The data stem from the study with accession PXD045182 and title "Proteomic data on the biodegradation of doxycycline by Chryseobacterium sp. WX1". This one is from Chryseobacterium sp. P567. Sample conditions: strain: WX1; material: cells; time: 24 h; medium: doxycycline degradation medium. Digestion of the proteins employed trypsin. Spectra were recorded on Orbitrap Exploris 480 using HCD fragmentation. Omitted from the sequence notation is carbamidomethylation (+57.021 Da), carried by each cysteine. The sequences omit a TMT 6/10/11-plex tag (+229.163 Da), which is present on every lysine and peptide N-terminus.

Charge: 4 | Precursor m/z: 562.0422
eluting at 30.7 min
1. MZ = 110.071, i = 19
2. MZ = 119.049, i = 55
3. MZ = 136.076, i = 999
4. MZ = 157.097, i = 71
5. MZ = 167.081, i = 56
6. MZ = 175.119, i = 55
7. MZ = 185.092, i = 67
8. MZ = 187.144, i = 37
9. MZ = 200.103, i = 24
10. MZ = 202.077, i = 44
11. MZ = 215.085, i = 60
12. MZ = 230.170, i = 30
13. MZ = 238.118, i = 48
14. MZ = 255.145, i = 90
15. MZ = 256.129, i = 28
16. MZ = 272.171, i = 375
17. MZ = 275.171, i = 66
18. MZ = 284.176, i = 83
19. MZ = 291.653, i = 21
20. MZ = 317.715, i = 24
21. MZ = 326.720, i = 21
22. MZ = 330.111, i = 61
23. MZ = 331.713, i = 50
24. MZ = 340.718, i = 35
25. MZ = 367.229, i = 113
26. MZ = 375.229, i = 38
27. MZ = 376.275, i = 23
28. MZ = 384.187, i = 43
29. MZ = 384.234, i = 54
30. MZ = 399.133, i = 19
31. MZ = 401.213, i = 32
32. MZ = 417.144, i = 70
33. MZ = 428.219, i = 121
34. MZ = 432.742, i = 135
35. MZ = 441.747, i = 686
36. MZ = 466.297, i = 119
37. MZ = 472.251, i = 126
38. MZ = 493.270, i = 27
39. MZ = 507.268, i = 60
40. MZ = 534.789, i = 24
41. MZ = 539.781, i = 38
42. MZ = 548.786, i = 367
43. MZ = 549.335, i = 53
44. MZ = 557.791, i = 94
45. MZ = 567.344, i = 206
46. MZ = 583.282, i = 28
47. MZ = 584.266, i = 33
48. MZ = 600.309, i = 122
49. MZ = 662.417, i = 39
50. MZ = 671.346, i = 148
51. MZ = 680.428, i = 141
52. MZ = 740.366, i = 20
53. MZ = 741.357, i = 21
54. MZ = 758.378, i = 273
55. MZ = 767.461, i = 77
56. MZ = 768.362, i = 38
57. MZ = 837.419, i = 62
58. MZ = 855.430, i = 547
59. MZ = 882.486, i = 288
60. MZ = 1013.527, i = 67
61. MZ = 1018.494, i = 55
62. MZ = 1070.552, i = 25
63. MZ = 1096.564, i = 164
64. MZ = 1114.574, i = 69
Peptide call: HVTISDMTIYPSAQAEPR, probability 99%
Modifications: only the fixed ones
Molecular formula: C95[13C]4H158N25[15N]O31S
Monoisotopic mass: 2244.1412 Da
Error: -0.7 ppm
Explained intensity: 92%
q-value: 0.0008
Measured neutral mass: 2244.140 Da
Identified fragments: H immonium at 110.071; Y immonium at 136.076; int PS-CO at 157.097; int PS-H2O at 167.081; y1 at 175.119; int PS at 185.092; int AQ at 200.103; tag ion at 230.170; int PSA-H2O at 238.118; y2-NH3 at 255.145; int PSA at 256.129; y2 at 272.171; b3-H2O 2+ at 275.171; b3 2+ at 284.176; y5-H2O 2+ at 291.653; b4-H2O 2+ at 331.713; b4 2+ at 340.718; b1 at 367.229; b5-H2O 2+ at 375.229; y3-NH3 at 384.187; b5 2+ at 384.234; y3 at 401.213; y8 2+ at 428.219; b6-H2O 2+ at 432.742; b6 2+ at 441.747; b2 at 466.297; y4 at 472.251; b7 2+ at 507.268; b8-H2O 2+ at 548.786; b3-H2O at 549.335; b8 2+ at 557.791; b3 at 567.344; y5-NH3 at 583.282; int PSAQAE at 584.266; y5 at 600.309; b4-H2O at 662.417; y6 at 671.346; b4 at 680.428; y7-H2O at 740.366; y7-NH3 at 741.357; y7 at 758.378; b5 at 767.461; y8-H2O at 837.419; y8 at 855.430; b6 at 882.486; b7 at 1013.527; y9 at 1018.494; b8-H2O at 1096.564; b8 at 1114.574